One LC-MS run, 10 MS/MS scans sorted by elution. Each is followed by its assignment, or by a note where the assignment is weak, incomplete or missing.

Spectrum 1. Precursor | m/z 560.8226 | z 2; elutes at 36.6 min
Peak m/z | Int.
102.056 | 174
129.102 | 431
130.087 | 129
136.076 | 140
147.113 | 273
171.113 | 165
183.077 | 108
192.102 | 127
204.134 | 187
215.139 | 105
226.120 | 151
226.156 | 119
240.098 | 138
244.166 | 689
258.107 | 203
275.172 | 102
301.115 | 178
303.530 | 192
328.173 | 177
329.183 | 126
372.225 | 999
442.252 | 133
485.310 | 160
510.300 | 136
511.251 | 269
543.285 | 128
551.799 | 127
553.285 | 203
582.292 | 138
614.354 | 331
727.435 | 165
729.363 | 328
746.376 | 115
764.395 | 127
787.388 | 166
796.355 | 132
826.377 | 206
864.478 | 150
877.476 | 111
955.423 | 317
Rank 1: TPEHISVIPK 90%
Peak identities:
| m/z | ion |
|---|---|
| 102.056 | E immonium |
| 129.102 | y1-H2O |
| 130.087 | y1-NH3 |
| 147.113 | y1 |
| 171.113 | a2 |
| 226.156 | y2-H2O |
| 244.166 | y2 |
| 510.300 | y9^2+ |
| 746.376 | b7-H2O |
| 764.395 | b7 |
| 877.476 | b8 |

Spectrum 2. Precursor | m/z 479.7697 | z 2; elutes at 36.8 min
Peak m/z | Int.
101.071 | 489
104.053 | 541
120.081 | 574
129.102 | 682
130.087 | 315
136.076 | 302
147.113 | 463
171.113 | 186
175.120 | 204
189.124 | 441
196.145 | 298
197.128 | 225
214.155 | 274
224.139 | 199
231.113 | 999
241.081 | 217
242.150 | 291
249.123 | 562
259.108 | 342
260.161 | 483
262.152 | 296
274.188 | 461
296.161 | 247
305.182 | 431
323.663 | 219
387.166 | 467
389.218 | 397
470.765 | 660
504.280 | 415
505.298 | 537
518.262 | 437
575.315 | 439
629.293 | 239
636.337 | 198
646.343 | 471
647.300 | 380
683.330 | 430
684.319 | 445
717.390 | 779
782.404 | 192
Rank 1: QLAAALESR 99%
Peak identities:
| m/z | ion |
|---|---|
| 101.071 | a1 |
| 175.120 | y1 |
| 214.155 | a2 |
| 224.139 | b2-H2O |
| 242.150 | b2 |
| 262.152 | y2 |
| 296.161 | b3-NH3 |
| 470.765 | parent-H2O^2+ |
| 504.280 | y4 |
| 575.315 | y5 |
| 646.343 | y6 |
| 717.390 | y7 |

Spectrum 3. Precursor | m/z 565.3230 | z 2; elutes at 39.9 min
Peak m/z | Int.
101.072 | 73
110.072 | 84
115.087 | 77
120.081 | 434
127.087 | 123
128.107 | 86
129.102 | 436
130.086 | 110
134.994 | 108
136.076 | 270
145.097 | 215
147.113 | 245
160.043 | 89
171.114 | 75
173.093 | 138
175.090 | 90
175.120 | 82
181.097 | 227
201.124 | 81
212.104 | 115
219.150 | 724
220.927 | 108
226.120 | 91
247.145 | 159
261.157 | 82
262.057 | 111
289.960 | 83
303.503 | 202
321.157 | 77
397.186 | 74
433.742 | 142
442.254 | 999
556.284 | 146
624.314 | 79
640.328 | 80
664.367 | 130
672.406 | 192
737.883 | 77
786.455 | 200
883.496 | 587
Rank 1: FVPNNAVQLK 45%; or FVPNNAVQIK 45%
I/L variants: identical fragment masses.
Peak identities, assuming the first:
| m/z | ion |
|---|---|
| 101.072 | Q immonium |
| 120.081 | F immonium |
| 129.102 | y1-H2O |
| 130.086 | y1-NH3 |
| 147.113 | y1 |
| 171.114 | AV internal |
| 212.104 | PN internal |
| 219.150 | a2 |
| 247.145 | b2 |
| 397.186 | PNNA internal |
| 433.742 | y8-NH3^2+ |
| 442.254 | y8^2+ |
| 624.314 | PNNAVQ internal |
| 672.406 | y6 |
| 786.455 | y7 |
| 883.496 | y8 |

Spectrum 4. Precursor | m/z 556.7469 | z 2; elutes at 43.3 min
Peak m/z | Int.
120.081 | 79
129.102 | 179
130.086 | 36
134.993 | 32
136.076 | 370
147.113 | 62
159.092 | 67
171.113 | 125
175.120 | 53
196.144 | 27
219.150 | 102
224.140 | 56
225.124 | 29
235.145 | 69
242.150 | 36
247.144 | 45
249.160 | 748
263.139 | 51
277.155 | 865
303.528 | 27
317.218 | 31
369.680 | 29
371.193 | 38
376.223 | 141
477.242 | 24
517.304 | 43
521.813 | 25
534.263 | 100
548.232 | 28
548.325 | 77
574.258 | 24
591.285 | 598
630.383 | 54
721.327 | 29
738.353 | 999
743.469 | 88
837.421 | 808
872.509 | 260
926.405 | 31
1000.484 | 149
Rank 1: WGNMGDSFAK 55%; or something else 45%
Peak identities:
| m/z | ion |
|---|---|
| 120.081 | F immonium |
| 129.102 | y1-H2O |
| 130.086 | y1-NH3 |
| 147.113 | y1 |
| 159.092 | W immonium |
| 548.232 | parent-NH3^2+ |
| 926.405 | y9 |

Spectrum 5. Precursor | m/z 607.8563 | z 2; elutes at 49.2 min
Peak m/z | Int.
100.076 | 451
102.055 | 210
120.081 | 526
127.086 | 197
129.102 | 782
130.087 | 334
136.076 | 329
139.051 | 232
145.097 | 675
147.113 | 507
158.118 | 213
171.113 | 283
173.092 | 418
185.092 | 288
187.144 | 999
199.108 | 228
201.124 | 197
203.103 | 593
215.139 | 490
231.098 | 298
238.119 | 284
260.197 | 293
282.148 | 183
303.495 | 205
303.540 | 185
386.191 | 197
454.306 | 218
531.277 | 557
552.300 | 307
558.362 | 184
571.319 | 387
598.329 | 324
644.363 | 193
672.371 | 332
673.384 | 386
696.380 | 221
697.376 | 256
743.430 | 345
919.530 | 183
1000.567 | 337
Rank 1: TLSGIVLPDTAK 90%
Peak identities:
| m/z | ion |
|---|---|
| 129.102 | y1-H2O |
| 130.087 | y1-NH3 |
| 147.113 | y1 |
| 187.144 | a2 |
| 201.124 | y2-NH3 |
| 215.139 | b2 |
| 531.277 | y5 |
| 644.363 | y6 |
| 743.430 | y7 |
| 1000.567 | y10 |

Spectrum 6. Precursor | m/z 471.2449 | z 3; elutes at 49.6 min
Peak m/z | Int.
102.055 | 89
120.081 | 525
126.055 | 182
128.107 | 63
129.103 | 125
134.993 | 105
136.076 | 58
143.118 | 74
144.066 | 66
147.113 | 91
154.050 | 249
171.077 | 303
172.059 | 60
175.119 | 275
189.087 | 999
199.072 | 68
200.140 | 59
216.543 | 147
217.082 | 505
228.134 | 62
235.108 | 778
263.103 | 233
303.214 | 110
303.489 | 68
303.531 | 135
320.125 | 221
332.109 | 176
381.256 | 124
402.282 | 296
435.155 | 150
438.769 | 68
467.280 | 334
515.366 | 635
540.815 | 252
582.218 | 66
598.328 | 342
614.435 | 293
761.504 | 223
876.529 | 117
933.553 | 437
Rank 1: SEDFGDFVIVKR 99%
Peak identities:
| m/z | ion |
|---|---|
| 102.055 | E immonium |
| 120.081 | F immonium |
| 175.119 | y1 |
| 189.087 | a2 |
| 199.072 | b2-H2O |
| 217.082 | b2 |
| 235.108 | DF-CO internal |
| 263.103 | DF internal |
| 303.214 | y2 |
| 320.125 | DFG internal |
| 332.109 | b3 |
| 381.256 | y6^2+ |
| 402.282 | y3 |
| 435.155 | DFGD internal |
| 438.769 | y7^2+ |
| 467.280 | y8^2+ |
| 515.366 | y4 |
| 540.815 | y9^2+ |
| 598.328 | y10^2+ |
| 614.435 | y5 |
| 761.504 | y6 |
| 876.529 | y7 |
| 933.553 | y8 |

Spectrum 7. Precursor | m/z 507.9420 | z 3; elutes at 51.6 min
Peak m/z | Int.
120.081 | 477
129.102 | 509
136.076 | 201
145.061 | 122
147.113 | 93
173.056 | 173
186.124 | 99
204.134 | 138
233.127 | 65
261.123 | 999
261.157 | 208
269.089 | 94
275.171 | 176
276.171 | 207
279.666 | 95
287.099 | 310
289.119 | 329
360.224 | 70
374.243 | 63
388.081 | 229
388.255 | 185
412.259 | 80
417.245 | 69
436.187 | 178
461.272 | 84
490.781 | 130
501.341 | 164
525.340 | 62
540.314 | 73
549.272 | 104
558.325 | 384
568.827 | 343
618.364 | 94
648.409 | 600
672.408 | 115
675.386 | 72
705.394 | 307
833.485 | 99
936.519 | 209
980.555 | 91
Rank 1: DGNVGVFKFPTVGGK 99%
Peak identities:
| m/z | ion |
|---|---|
| 120.081 | F immonium |
| 129.102 | y1-H2O |
| 145.061 | a2 |
| 147.113 | y1 |
| 173.056 | b2 |
| 186.124 | y2-H2O |
| 204.134 | y2 |
| 261.157 | y3 |
| 269.089 | b3-H2O |
| 276.171 | FK internal |
| 279.666 | y6^2+ |
| 287.099 | b3 |
| 360.224 | y4 |
| 417.245 | y8^2+ |
| 461.272 | y5 |
| 490.781 | y9^2+ |
| 540.314 | y10^2+ |
| 558.325 | y6 |
| 568.827 | y11^2+ |
| 618.364 | y12^2+ |
| 675.386 | y13^2+ |
| 705.394 | y7 |
| 833.485 | y8 |
| 980.555 | y9 |

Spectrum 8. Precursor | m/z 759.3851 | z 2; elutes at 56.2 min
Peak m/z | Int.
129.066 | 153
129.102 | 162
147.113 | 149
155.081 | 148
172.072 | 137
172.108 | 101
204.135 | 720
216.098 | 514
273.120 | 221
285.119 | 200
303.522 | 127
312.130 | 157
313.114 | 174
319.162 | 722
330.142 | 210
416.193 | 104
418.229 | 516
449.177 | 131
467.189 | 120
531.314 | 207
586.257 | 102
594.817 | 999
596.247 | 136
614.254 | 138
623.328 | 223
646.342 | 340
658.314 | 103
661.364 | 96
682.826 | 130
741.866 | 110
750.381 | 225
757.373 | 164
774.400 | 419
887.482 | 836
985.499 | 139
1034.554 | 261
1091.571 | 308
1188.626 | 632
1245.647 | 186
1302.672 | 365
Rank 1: TNGGPGFLQDVLDGK 98%
Peak identities:
| m/z | ion |
|---|---|
| 129.102 | y1-H2O |
| 147.113 | y1 |
| 155.081 | GP internal |
| 172.072 | NG internal |
| 204.135 | y2 |
| 216.098 | b2 |
| 273.120 | b3 |
| 312.130 | b4-H2O |
| 313.114 | b4-NH3 |
| 319.162 | y3 |
| 330.142 | b4 |
| 467.189 | b6-NH3 |
| 531.314 | y5 |
| 594.817 | y11^2+ |
| 614.254 | b7-NH3 |
| 623.328 | y12^2+ |
| 646.342 | y6 |
| 750.381 | parent-H2O^2+ |
| 757.373 | y7-NH3 |
| 774.400 | y7 |
| 887.482 | y8 |
| 1034.554 | y9 |
| 1091.571 | y10 |
| 1188.626 | y11 |
| 1245.647 | y12 |
| 1302.672 | y13 |

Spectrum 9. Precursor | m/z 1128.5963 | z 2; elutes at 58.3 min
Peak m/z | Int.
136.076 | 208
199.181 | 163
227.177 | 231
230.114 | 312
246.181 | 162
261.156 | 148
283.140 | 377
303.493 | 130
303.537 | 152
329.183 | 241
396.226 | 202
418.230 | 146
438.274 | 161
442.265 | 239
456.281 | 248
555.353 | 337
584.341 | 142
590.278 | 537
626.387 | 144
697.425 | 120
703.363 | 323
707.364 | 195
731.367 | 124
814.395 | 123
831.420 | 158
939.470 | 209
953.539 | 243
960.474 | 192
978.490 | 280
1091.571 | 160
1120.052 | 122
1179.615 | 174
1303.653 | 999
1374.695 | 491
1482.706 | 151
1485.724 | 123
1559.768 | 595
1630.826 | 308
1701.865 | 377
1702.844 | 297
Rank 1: LLTQVAAGQAPDIFQIGDGDVK 99%
Peak identities:
| m/z | ion |
|---|---|
| 199.181 | a2 |
| 227.177 | b2 |
| 230.114 | TQ internal |
| 246.181 | y2 |
| 329.183 | TQV internal |
| 418.230 | y4 |
| 438.274 | b4-H2O |
| 442.265 | LTQV internal |
| 456.281 | b4 |
| 555.353 | b5 |
| 590.278 | y6 |
| 626.387 | b6 |
| 697.425 | b7 |
| 703.363 | y7 |
| 814.395 | y8-NH3 |
| 831.420 | y8 |
| 953.539 | b10 |
| 960.474 | y9-H2O |
| 978.490 | y9 |
| 1091.571 | y10 |
| 1303.653 | y12 |
| 1374.695 | y13 |
| 1485.724 | y14-NH3 |
| 1559.768 | y15 |

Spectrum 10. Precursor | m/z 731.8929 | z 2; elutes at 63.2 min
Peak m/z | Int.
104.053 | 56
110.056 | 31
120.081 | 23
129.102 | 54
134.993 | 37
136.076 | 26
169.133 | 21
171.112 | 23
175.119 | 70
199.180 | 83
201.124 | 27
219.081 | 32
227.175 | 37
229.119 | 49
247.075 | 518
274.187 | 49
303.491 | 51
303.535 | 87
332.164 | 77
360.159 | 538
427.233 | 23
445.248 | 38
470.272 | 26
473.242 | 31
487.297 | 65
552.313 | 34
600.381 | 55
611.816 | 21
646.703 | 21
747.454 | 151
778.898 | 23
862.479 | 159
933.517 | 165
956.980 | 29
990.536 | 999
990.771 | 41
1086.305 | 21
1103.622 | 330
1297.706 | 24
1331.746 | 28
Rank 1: MDIIGADFLNVVR 99%
Peak identities:
| m/z | ion |
|---|---|
| 104.053 | M immonium |
| 120.081 | F immonium |
| 171.112 | IG internal |
| 175.119 | y1 |
| 199.180 | II-CO internal |
| 201.124 | DI-CO internal |
| 219.081 | a2 |
| 227.175 | II internal |
| 229.119 | DI internal |
| 247.075 | b2 |
| 274.187 | y2 |
| 332.164 | a3 |
| 360.159 | b3 |
| 445.248 | a4 |
| 470.272 | y4-NH3 |
| 473.242 | b4 |
| 487.297 | y4 |
| 552.313 | y10^2+ |
| 600.381 | y5 |
| 747.454 | y6 |
| 862.479 | y7 |
| 933.517 | y8 |
| 990.536 | y9 |
| 1103.622 | y10 |
| 1331.746 | y12 |

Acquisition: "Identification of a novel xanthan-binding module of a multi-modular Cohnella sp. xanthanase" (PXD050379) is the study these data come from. The biological source of the sample is Cohnella sp. The protease here was trypsin. Fragmentation: HCD; instrument: Q Exactive HF.